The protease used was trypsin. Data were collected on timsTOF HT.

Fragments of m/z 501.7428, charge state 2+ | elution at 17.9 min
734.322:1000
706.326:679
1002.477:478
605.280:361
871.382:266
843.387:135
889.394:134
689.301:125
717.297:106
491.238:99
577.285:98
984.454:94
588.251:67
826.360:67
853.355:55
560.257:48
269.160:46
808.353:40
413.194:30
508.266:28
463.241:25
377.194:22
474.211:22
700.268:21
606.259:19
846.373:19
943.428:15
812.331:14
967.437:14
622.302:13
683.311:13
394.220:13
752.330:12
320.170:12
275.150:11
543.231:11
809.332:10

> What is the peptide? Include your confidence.
RYGNNEHI
ID confidence: 99%

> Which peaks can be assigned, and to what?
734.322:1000 b6
706.326:679 a6
1002.477:478 precursor
605.280:361 b5
871.382:266 b7
843.387:135 a7
889.394:134 none
689.301:125 none
717.297:106 b6-17
491.238:99 b4
577.285:98 a5
984.454:94 none
588.251:67 b5-17
826.360:67 none
853.355:55 none
560.257:48 none
269.160:46 y2
808.353:40 none
413.194:30 none
508.266:28 none
463.241:25 a4
377.194:22 b3
474.211:22 b4-17
700.268:21 none
606.259:19 none
846.373:19 y7
943.428:15 none
812.331:14 none
967.437:14 none
622.302:13 none
683.311:13 y6
394.220:13 none
752.330:12 none
320.170:12 b2
275.150:11 none
543.231:11 none
809.332:10 none